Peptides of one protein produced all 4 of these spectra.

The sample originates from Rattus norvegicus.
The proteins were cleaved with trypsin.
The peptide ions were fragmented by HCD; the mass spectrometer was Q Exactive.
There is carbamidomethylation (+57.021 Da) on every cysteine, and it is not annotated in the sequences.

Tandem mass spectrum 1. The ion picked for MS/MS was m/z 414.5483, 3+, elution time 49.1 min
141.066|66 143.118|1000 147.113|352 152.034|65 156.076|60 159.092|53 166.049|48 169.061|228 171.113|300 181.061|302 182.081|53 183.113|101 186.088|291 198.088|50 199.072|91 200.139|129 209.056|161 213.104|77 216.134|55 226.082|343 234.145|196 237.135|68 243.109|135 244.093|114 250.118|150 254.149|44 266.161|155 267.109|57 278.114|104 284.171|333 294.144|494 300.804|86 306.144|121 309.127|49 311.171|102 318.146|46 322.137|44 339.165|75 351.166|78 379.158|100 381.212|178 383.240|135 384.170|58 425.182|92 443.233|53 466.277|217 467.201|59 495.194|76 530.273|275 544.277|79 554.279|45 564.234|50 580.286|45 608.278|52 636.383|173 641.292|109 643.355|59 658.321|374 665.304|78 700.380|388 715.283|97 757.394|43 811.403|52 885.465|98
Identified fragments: 147.113: y1, 226.082: b2-H2O, 243.109: GQG internal, 244.093: b2, 266.161: y2-H2O, 284.171: y2, 318.146: GIM(ox) internal, 339.165: b3-H2O, 383.240: y3, 384.170: M(ox)VH internal, 443.233: y8++, 466.277: y4-CH4SO, 530.273: y4, 636.383: y6-CH4SO, 643.355: y5, 700.380: y6, 811.403: y7-NH3, 885.465: y8
Proposed peptide: ENLGQGIM(ox)VHK (firm)

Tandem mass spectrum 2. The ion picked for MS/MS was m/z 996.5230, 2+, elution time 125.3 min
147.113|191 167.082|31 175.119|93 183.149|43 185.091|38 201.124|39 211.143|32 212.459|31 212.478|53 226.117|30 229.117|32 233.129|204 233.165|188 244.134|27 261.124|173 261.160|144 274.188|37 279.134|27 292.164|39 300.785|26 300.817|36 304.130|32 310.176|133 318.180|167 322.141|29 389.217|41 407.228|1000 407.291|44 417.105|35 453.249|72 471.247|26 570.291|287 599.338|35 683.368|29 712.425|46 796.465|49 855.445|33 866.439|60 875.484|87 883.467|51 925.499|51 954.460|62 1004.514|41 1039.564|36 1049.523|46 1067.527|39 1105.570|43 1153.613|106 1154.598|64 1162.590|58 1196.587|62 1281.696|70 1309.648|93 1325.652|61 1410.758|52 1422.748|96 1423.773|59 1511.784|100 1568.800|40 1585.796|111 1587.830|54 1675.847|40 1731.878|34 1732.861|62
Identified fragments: 147.113: y1, 201.124: DI-CO internal, 229.117: DI internal, 233.129: YP-CO internal, 233.165: a2, 261.124: YP internal, 261.160: b2, 292.164: y2-H2O, 304.130: GYT-H2O internal, 310.176: y2, 318.180: b3, 322.141: GYT internal, 389.217: y3-H2O, 407.228: y3, 471.247: DIEL internal, 570.291: y4, 683.368: y5, 796.465: y6, 866.439: y14++, 925.499: y7, 954.460: b8, 1049.523: b9-H2O, 1067.527: b9, 1153.613: y9, 1196.587: b10, 1281.696: y10, 1309.648: b11, 1410.758: y11, 1422.748: b12, 1511.784: y12, 1568.800: b13-NH3, 1585.796: b13, 1731.878: y14
Proposed peptide: FLGYTEKDIELLYPYK (firm)

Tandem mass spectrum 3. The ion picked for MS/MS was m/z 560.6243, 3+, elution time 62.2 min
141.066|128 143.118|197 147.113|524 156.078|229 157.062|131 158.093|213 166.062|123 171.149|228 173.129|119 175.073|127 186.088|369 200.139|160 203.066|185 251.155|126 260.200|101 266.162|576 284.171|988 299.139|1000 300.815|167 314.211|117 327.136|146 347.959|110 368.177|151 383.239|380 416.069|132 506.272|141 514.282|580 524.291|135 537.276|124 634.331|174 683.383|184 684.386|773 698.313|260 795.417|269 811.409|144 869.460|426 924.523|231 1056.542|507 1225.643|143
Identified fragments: 147.113: y1, 158.093: GQ-CO internal, 186.088: GQ internal, 266.162: y2-H2O, 284.171: y2, 299.139: a2, 327.136: b2, 368.177: MVH internal, 383.239: y3, 506.272: y13+++, 514.282: y4, 684.386: y6, 698.313: b5, 795.417: y7-NH3, 811.409: b6, 869.460: y8, 1225.643: y11
Proposed peptide: YYKENLGQGIMVHK (firm)

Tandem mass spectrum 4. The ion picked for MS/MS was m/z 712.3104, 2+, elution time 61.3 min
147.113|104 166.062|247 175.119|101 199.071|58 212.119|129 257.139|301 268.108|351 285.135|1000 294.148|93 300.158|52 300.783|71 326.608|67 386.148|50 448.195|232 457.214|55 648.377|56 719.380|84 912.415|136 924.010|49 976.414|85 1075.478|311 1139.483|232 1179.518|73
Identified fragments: 147.113: y1, 257.139: a2, 285.135: b2, 294.148: y2, 448.195: b3, 457.214: y3, 912.415: y8-CH4SO, 976.414: y8, 1075.478: y9-CH4SO, 1139.483: y9
Proposed peptide: FHYGFNSNYM(ox)K (firm)

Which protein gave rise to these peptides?
Epoxide hydrolase 1 (Ephx1, P07687).

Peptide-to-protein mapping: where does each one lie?
FHYGFNSNYMK (81-91), FLGYTEKDIELLYPYK (271-286), YYKENLGQGIMVHK (373-386), ENLGQGIMVHK (376-386).

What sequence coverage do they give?
9%, that is 41 of 455 residues.